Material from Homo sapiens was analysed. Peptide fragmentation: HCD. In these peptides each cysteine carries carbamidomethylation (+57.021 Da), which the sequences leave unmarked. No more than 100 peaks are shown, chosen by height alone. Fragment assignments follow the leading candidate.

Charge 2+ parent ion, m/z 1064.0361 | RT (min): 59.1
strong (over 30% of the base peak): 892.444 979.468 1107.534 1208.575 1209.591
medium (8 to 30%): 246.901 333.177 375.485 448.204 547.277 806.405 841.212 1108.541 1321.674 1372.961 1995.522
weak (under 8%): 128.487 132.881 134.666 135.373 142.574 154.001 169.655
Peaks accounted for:
| m/z | ion |
|---|---|
| 333.177 | y3 |
| 448.204 | y4 |
| 547.277 | y5 |
| 806.405 | b7 |
| 892.444 | y8 |
| 979.468 | y9 |
| 1107.534 | y11 |
| 1108.541 | y11 iso1 |
| 1208.575 | y12 |
| 1321.674 | y13 |
Top hit: GVLMYELLTGASPFTVDGEK
Confidence: 0.90
PTMs: none; Molecular formula: C96H151N21O31S; Theoretical neutral mass: 2126.0606 Da; Protein match: Ribosomal protein S6 kinase alpha-5 (RPS6KA5, O75582); Protein positions: 242-261; Residues the ladder does not order: G1-L7, G10-A11, P13-T15, G18-K20